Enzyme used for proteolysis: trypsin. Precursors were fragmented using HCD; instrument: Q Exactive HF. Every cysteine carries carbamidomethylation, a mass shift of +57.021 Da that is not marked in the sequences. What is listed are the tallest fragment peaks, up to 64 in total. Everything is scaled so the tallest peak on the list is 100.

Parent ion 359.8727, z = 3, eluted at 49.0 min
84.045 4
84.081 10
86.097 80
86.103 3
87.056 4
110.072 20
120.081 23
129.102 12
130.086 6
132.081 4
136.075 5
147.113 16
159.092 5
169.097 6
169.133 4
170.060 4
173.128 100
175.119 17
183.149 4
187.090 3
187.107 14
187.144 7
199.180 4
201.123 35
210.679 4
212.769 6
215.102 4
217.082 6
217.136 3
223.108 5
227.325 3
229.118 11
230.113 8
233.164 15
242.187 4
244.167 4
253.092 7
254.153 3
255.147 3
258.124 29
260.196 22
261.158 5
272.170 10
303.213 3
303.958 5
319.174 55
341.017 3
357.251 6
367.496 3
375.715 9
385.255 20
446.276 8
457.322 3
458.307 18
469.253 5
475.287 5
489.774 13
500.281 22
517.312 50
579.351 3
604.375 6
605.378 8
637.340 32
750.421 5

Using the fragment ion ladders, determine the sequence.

Precursor m/z 359.8727, charge 3+, neutral mass 1076.596 Da.

The y ions, taken from the C-terminus, build up from water plus a proton (19.018):
y1 175.119: +156.101 = R
y2 272.170: +97.051 = P
y3 385.255: +113.085 = L/I
y4 500.281: +115.026 = D
y5 637.340: +137.059 = H
y6 750.421: +113.081 = L/I
Interval from the last y ion to the full peptide (MH+): 327.18 = a gap (residues unknown)

What the steps support is [gap 327.18]LHDLPR; they leave the rest open. Leu and Ile weigh the same, so both are written L.

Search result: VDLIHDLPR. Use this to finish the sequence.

VDL accounts for the 327.18 gap (calc. 327.179).
Its calculated mass is 1076.598 Da, and the precursor gives 1076.596.

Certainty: confident
Interpreted peaks: 86.097 (immonium L/I) | 110.072 (immonium H) | 175.119 (y1+) | 187.107 (a2+) | 215.102 (b2+) | 255.147 (y2-NH3+) | 272.170 (y2+) | 319.174 (y5++) | 375.715 (y6++) | 385.255 (y3+) | 489.774 (y8++) | 500.281 (y4+) | 637.340 (y5+) | 750.421 (y6+)